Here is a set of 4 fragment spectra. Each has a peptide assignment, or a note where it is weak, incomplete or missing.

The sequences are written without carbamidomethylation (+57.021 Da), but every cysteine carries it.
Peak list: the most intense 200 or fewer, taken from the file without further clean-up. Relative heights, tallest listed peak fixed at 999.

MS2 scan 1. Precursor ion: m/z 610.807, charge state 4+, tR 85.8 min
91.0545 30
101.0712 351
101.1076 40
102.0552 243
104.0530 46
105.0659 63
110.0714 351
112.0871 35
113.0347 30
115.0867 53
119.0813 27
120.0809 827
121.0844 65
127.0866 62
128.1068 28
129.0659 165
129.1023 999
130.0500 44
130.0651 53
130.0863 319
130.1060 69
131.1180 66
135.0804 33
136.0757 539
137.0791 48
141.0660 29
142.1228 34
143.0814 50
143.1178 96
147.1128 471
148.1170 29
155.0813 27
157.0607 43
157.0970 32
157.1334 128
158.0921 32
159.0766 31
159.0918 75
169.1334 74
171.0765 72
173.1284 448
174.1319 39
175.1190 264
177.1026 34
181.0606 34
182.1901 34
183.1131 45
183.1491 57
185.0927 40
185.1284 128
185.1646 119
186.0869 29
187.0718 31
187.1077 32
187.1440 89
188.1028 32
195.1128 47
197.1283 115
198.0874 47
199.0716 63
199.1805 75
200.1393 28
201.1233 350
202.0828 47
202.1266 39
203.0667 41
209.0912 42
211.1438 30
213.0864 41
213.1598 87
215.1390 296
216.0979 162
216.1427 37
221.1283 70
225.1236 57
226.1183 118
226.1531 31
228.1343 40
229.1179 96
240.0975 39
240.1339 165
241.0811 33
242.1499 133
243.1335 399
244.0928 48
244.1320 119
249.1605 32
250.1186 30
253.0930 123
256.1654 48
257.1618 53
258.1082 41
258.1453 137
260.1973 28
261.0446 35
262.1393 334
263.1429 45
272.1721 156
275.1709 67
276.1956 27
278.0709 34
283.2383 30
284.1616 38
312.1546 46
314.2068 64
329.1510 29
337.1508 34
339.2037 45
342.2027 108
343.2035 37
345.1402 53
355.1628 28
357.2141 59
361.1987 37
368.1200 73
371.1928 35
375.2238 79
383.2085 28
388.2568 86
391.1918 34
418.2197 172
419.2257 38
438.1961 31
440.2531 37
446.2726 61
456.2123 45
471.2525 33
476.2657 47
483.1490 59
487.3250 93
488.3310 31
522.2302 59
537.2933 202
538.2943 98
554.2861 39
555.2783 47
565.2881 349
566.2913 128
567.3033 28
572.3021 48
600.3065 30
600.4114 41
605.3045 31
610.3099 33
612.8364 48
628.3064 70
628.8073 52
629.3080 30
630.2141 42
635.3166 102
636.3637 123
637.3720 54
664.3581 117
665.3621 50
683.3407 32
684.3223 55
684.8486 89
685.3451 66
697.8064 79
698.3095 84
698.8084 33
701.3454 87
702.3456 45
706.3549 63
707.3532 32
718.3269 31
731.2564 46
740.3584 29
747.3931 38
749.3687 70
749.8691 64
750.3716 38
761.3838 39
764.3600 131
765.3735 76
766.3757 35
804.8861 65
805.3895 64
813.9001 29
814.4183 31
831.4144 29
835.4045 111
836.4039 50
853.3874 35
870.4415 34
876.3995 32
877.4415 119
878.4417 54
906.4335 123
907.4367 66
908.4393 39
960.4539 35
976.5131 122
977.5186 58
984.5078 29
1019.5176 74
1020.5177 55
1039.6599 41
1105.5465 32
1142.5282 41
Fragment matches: 147.1128 is y1+ | 262.1393 is y2+ | 375.2238 is y3+ | 870.4415 is y7+ | 628.3064 is y10++ | 684.8486 is y11++ | 749.3687 is y12++ | 216.0979 is b2+ | 345.1402 is b3+ | 572.3021 is b5+ | 701.3454 is b6+ | 129.1023 is y1-H2O+ | 130.0863 is y1-NH3+ | 244.1320 is y2-H2O+ | 357.2141 is y3-H2O+ | 740.3584 is y12-H2O++ | 804.8861 is y13-NH3++ | 198.0874 is b2-H2O+ | 199.0716 is b2-NH3+ | 456.2123 is b4-NH3+ | 555.2783 is b5-NH3+ | 683.3407 is b6-H2O+ | 684.3223 is b6-NH3+ | 188.1028 is a2+ | 342.2027 is int(VEL) | 371.1928 is int(ELQ) | 471.2525 is int(NEKV) | 101.0712 is immonium Q | 101.1076 is immonium K | 102.0552 is immonium E | 112.0871 is immonium R-NH3 | 120.0809 is immonium F | 136.0757 is immonium Y | 121.0844 is immonium F isotope | 137.0791 is immonium Y isotope | 148.1170 is y1+ isotope | 263.1429 is y2+ isotope | 343.2035 is int(VEL) isotope | 628.8073 is y10++ isotope | 629.3080 is y10++ 2nd isotope | 685.3451 is y11++ isotope | 702.3456 is b6+ isotope | 749.8691 is y12++ isotope | 750.3716 is y12++ 2nd isotope | 805.3895 is y13-NH3++ isotope
Interpretation: TNEKVELQELNDRFANYIDK via the M+1 peak [medium]; else TNEKVELQ(+0.98)ELNDRFANYIDK [very low]
Either deamidation, or the instrument picked a heavier isotope.
Precursor neutral mass: 2439.199 Da (M+1 peak)

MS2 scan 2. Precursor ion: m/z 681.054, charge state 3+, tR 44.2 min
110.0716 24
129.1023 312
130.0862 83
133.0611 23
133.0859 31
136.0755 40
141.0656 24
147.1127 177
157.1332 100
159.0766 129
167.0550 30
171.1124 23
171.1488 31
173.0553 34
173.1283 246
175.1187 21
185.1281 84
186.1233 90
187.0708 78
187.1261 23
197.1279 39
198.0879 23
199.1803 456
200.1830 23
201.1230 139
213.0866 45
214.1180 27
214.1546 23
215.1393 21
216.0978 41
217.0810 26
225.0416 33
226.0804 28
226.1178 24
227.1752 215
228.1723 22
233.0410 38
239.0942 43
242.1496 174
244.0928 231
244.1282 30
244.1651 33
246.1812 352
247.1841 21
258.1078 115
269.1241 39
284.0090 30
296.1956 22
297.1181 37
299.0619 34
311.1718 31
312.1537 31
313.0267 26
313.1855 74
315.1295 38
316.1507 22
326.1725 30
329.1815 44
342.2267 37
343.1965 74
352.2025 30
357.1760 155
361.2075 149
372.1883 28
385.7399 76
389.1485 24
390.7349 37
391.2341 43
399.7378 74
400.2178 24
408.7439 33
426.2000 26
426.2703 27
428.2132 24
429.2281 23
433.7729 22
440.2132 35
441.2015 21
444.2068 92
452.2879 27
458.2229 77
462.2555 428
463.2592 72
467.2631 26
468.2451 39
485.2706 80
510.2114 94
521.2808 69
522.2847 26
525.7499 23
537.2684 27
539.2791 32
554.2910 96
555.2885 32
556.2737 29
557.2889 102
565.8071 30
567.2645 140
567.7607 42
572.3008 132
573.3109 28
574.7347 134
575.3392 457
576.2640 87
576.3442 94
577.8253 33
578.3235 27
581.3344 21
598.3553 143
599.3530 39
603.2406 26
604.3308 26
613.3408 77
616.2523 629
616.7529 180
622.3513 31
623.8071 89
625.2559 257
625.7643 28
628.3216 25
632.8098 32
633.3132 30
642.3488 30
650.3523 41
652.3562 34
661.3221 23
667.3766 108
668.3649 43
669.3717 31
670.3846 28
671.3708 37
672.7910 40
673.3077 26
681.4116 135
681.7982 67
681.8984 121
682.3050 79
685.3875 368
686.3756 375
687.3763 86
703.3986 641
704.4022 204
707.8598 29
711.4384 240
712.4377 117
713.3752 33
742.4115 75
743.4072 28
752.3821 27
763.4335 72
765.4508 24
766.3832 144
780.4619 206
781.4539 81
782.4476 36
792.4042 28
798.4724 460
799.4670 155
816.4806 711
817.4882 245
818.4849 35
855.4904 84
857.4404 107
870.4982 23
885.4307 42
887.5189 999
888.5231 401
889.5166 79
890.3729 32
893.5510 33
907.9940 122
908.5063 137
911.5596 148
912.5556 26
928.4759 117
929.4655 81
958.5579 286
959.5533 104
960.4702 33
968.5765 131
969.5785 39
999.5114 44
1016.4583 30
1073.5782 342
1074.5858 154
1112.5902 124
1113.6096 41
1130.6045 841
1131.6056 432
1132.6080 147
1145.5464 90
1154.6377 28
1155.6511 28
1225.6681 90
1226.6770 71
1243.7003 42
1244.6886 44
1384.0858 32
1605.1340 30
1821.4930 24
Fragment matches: 147.1127 is y1+ | 246.1812 is y2+ | 361.2075 is y3+ | 462.2555 is y4+ | 575.3392 is y5+ | 703.3986 is y6+ | 352.2025 is y6++ | 816.4806 is y7+ | 408.7439 is y7++ | 887.5189 is y8+ | 958.5579 is y9+ | 1073.5782 is y10+ | 1130.6045 is y11+ | 565.8071 is y11++ | 622.3513 is y12++ | 907.9940 is y17++ | 227.1752 is b2+ | 598.3553 is b5+ | 711.4384 is b6+ | 798.4724 is b7+ | 399.7378 is b7++ | 911.5596 is b8+ | 968.5765 is b9+ | 1154.6377 is b11+ | 577.8253 is b11++ | 1225.6681 is b12+ | 613.3408 is b12++ | 129.1023 is y1-H2O+ | 130.0862 is y1-NH3+ | 228.1723 is y2-H2O+ | 343.1965 is y3-H2O+ | 685.3875 is y6-H2O+ | 686.3756 is y6-NH3+ | 870.4982 is y8-NH3+ | 1112.5902 is y11-H2O+ | 557.2889 is y11-NH3++ | 452.2879 is b4-H2O+ | 581.3344 is b5-NH3+ | 780.4619 is b7-H2O+ | 390.7349 is b7-H2O++ | 893.5510 is b8-H2O+ | 604.3308 is b12-H2O++ | 199.1803 is a2+ | 157.1332 is int(AL-CO) | 159.0766 is int(N(+0.98)A-CO) | 171.1124 is int(LG) | 173.0553 is int(GN(+0.98)) | 173.1283 is int(LS-CO) | 185.1281 is int(AL) | 187.0708 is int(N(+0.98)A) | 197.1279 is int(IT-H2O) | 201.1230 is int(LS) | 214.1546 is int(QL-CO) | 215.1393 is int(IT) | 216.0978 is int(DQ-CO) | 217.0810 is int(TD) | 242.1496 is int(QL) | 244.0928 is int(DQ) | 244.1282 is int(KD) | 258.1078 is int(N(+0.98)AA) | 311.1718 is int(QLS-H2O) | 313.1855 is int(ALQ) | 315.1295 is int(GN(+0.98)AA) | 316.1507 is int(TDV) | 329.1815 is int(QLS) | 357.1760 is int(DQL) | 372.1883 is int(KDQ) | 426.2703 is int(ALQI) | 444.2068 is int(DQLS) | 458.2229 is int(QITD) | 485.2706 is int(LKDQ) | 200.1830 is a2+ isotope | 247.1841 is y2+ isotope | 463.2592 is y4+ isotope | 576.3442 is y5+ isotope | 578.3235 is b11++ isotope | 599.3530 is b5+ isotope | 687.3763 is y6-NH3+ isotope | 704.4022 is y6+ isotope | 712.4377 is b6+ isotope | 817.4882 is y7+ isotope | 818.4849 is y7+ 2nd isotope | 888.5231 is y8+ isotope | 912.5556 is b8+ isotope | 959.5533 is y9+ isotope | 969.5785 is b9+ isotope | 1074.5858 is y10+ isotope | 1131.6056 is y11+ isotope | 1132.6080 is y11+ 2nd isotope | 1155.6511 is b11+ isotope | 1226.6770 is b12+ isotope
Interpretation: LLKDQLSLGN(+0.98)AALQITDVK [high]
PTMs: deamidation on N10; Formula: C90H157N23O30; Bond coverage: 15 of 18; Precursor neutral mass: 2040.140 Da

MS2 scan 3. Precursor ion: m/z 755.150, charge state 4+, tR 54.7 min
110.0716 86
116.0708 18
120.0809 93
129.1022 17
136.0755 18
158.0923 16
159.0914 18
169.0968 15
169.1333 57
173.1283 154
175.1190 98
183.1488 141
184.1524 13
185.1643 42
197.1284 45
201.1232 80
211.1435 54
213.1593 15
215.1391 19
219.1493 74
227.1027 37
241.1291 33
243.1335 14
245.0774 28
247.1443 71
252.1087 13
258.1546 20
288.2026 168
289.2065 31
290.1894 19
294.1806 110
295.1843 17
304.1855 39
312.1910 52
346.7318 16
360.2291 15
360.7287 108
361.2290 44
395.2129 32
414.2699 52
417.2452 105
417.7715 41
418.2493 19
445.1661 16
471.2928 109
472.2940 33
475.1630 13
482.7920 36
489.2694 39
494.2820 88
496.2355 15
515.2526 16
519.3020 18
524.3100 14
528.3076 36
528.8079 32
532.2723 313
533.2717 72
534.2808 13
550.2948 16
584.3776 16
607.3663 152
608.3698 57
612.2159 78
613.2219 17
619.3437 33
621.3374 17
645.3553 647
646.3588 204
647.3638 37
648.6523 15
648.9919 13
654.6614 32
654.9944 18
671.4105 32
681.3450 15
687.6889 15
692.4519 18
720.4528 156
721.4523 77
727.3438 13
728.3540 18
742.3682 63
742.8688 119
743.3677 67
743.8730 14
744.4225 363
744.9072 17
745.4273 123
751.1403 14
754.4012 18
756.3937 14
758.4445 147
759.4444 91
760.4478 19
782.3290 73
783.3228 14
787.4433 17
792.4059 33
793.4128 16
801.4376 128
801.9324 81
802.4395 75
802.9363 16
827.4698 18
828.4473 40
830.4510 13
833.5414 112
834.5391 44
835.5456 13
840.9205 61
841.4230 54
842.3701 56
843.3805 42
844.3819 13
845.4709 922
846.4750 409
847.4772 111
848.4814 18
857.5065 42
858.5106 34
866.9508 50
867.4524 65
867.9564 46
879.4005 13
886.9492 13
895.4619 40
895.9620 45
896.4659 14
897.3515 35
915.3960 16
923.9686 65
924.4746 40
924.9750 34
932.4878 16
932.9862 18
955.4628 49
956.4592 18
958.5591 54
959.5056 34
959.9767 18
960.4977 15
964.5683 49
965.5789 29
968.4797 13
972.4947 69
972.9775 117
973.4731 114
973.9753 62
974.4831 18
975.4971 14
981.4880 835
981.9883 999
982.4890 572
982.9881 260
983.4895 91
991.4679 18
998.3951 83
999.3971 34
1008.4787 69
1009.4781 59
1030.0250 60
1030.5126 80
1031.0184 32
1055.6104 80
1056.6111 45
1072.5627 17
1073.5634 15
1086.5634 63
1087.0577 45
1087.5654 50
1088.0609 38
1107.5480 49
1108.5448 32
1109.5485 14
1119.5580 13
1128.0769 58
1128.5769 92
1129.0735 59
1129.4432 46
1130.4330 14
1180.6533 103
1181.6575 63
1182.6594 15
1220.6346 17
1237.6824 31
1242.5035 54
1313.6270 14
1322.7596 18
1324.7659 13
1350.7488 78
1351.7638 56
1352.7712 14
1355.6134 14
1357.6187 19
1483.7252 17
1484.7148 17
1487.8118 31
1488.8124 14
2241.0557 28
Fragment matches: 175.1190 is y1+ | 288.2026 is y2+ | 417.2452 is y3+ | 532.2723 is y4+ | 645.3553 is y5+ | 744.4225 is y6+ | 845.4709 is y7+ | 958.5591 is y8+ | 1055.6104 is y9+ | 528.3076 is y9++ | 258.1546 is b2+ | 395.2129 is b3+ | 494.2820 is b4+ | 607.3663 is b5+ | 304.1855 is b5++ | 720.4528 is b6+ | 360.7287 is b6++ | 833.5414 is b7+ | 964.5683 is b8+ | 482.7920 is b8++ | 1180.6533 is b10+ | 1237.6824 is b11+ | 619.3437 is b11++ | 1350.7488 is b12+ | 1487.8118 is b13+ | 801.4376 is b14++ | 866.9508 is b15++ | 895.4619 is b16++ | 923.9686 is b17++ | 981.4880 is b18++ | 654.6614 is b18+++ | 1030.0250 is b19++ | 1086.5634 is b20++ | 867.4524 is b24+++ | 158.0923 is y1-NH3+ | 515.2526 is y4-NH3+ | 827.4698 is y7-H2O+ | 828.4473 is y7-NH3+ | 519.3020 is y9-H2O++ | 241.1291 is b2-NH3+ | 524.3100 is b9-H2O++ | 1220.6346 is b11-NH3+ | 886.9492 is b16-NH3++ | 972.9775 is b18-NH3++ | 1128.0769 is b21-H2O++ | 1128.5769 is b21-NH3++ | 692.4519 is a6+ | 1322.7596 is a12+ | 173.1283 is int(TV-CO) | 183.1488 is int(PI-CO) | 185.1643 is int(VI-CO) | 197.1284 is int(IT-H2O) | 201.1232 is int(TV) | 211.1435 is int(PI) | 213.1593 is int(VI) | 215.1391 is int(IT) | 243.1335 is int(EI) | 245.0774 is int(DE) | 252.1087 is int(HN) | 294.1806 is int(PIT-H2O) | 312.1910 is int(PIT) | 496.2355 is int(LHNM) | 110.0716 is immonium H | 184.1524 is int(PI-CO) isotope | 289.2065 is y2+ isotope | 295.1843 is int(PIT-H2O) isotope | 361.2290 is b6++ isotope | 418.2493 is y3+ isotope | 528.8079 is y9++ isotope | 533.2717 is y4+ isotope | 608.3698 is b5+ isotope | 646.3588 is y5+ isotope | 647.3638 is y5+ 2nd isotope | 654.9944 is b18+++ isotope | 721.4523 is b6+ isotope | 745.4273 is y6+ isotope | 801.9324 is b14++ isotope | 802.4395 is b14++ 2nd isotope | 802.9363 is b14++ 3rd isotope | 834.5391 is b7+ isotope | 835.5456 is b7+ 2nd isotope | 846.4750 is y7+ isotope | 847.4772 is y7+ 2nd isotope | 848.4814 is y7+ 3rd isotope | 895.9620 is b16++ isotope | 896.4659 is b16++ 2nd isotope | 924.4746 is b17++ isotope | 924.9750 is b17++ 2nd isotope | 965.5789 is b8+ isotope | 973.4731 is b18-NH3++ isotope | 973.9753 is b18-NH3++ 2nd isotope | 974.4831 is b18-NH3++ 3rd isotope | 981.9883 is b18++ isotope | 982.4890 is b18++ 2nd isotope | 982.9881 is b18++ 3rd isotope | 1056.6111 is y9+ isotope | 1087.0577 is b20++ isotope | 1087.5654 is b20++ 2nd isotope | 1088.0609 is b20++ 3rd isotope | 1129.0735 is b21-NH3++ isotope | 1181.6575 is b10+ isotope | 1182.6594 is b10+ 2nd isotope | 1351.7638 is b12+ isotope | 1352.7712 is b12+ 2nd isotope | 1488.8124 is b13+ isotope
Interpretation: TRHVIILMTDGLHNMGGDPITVIDEIR via the M+1 peak [fairly high]
PTMs: none; Formula: C130H218N38O40S2; Bond coverage: 24 of 26; Precursor neutral mass: 3016.571 Da (M+1 peak)

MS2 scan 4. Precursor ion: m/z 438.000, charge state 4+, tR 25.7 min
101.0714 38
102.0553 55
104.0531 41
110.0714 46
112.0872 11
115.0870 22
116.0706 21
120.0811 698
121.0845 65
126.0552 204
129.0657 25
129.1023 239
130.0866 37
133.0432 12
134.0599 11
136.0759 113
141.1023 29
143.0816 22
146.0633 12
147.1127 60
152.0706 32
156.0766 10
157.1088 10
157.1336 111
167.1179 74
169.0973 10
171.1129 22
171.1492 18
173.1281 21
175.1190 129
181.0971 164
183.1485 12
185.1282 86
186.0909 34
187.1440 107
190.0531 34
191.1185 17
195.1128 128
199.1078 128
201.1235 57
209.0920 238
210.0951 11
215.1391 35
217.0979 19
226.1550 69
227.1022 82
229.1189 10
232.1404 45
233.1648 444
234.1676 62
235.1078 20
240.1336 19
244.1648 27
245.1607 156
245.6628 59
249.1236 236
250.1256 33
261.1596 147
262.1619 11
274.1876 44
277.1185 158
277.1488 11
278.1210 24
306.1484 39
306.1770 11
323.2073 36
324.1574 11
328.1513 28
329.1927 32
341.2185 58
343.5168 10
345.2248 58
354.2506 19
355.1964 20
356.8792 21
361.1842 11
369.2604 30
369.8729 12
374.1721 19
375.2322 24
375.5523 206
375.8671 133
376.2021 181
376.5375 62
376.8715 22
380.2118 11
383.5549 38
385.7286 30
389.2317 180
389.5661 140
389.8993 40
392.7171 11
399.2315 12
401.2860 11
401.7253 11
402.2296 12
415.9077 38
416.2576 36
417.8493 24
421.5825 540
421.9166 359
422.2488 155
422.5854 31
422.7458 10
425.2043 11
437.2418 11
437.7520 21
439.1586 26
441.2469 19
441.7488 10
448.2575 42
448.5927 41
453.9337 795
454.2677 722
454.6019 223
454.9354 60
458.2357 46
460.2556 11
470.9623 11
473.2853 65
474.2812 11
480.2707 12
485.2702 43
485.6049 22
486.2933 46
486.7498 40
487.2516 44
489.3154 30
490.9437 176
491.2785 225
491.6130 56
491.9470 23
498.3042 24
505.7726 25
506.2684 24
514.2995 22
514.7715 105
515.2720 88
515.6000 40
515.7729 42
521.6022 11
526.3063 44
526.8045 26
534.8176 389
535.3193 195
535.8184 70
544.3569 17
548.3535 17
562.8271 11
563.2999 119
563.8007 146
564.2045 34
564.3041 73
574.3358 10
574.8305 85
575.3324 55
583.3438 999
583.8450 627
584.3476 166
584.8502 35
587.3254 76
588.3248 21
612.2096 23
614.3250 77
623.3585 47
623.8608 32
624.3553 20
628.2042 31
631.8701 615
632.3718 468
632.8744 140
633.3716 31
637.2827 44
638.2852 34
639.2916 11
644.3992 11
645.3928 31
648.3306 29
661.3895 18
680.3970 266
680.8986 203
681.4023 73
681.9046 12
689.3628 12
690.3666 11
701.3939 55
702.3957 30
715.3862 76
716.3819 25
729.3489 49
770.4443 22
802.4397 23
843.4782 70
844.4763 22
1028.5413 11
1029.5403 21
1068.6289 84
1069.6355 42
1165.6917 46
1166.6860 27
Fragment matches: 175.1190 is y1+ | 232.1404 is y2+ | 345.2248 is y3+ | 416.2576 is y4+ | 473.2853 is y5+ | 587.3254 is y6+ | 715.3862 is y7+ | 843.4782 is y8+ | 486.2933 is y9++ | 1068.6289 is y10+ | 534.8176 is y10++ | 356.8792 is y10+++ | 583.3438 is y11++ | 389.2317 is y11+++ | 631.8701 is y12++ | 421.5825 is y12+++ | 680.3970 is y13++ | 453.9337 is y13+++ | 261.1596 is b2+ | 487.2516 is b4+ | 157.1088 is y1-H2O+ | 399.2315 is y4-NH3+ | 526.3063 is y10-NH3++ | 574.8305 is y11-NH3++ | 623.3585 is y12-NH3++ | 233.1648 is a2+ | 129.0657 is int(GA) | 157.1336 is int(AI-CO) | 167.1179 is int(PP-CO) | 171.1129 is int(IG) | 185.1282 is int(AI) | 195.1128 is int(PP) | 199.1078 is int(EP-CO) | 209.0920 is int(EP-H2O) | 226.1550 is int(PK) | 227.1022 is int(EP) | 249.1236 is int(FE-CO) | 277.1185 is int(FE) | 323.2073 is int(PPK) | 324.1574 is int(EPP) | 354.2506 is int(PKK) | 374.1721 is int(FEP) | 548.3535 is int(PPPKK) | 101.0714 is immonium Q | 102.0553 is immonium E | 112.0872 is immonium R-NH3 | 120.0811 is immonium F | 121.0845 is immonium F isotope | 210.0951 is int(EP-H2O) isotope | 234.1676 is a2+ isotope | 250.1256 is int(FE-CO) isotope | 262.1619 is b2+ isotope | 278.1210 is int(FE) isotope | 389.5661 is y11+++ isotope | 389.8993 is y11+++ 2nd isotope | 421.9166 is y12+++ isotope | 422.2488 is y12+++ 2nd isotope | 422.5854 is y12+++ 3rd isotope | 454.2677 is y13+++ isotope | 454.6019 is y13+++ 2nd isotope | 454.9354 is y13+++ 3rd isotope | 526.8045 is y10-NH3++ isotope | 535.3193 is y10++ isotope | 535.8184 is y10++ 2nd isotope | 575.3324 is y11-NH3++ isotope | 583.8450 is y11++ isotope | 584.3476 is y11++ 2nd isotope | 584.8502 is y11++ 3rd isotope | 588.3248 is y6+ isotope | 623.8608 is y12-NH3++ isotope | 632.3718 is y12++ isotope | 632.8744 is y12++ 2nd isotope | 633.3716 is y12++ 3rd isotope | 680.8986 is y13++ isotope | 681.4023 is y13++ 2nd isotope | 681.9046 is y13++ 3rd isotope | 844.4763 is y8+ isotope | 1069.6355 is y10+ isotope
Interpretation: IFEPPPPKKQNGAIGR [high]
PTMs: none; Formula: C80H129N23O21; Bond coverage: 14 of 15; Precursor neutral mass: 1747.971 Da

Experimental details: The biological material was derived from Homo sapiens. Enzyme used for proteolysis: trypsin. Fragmentation technique: HCD.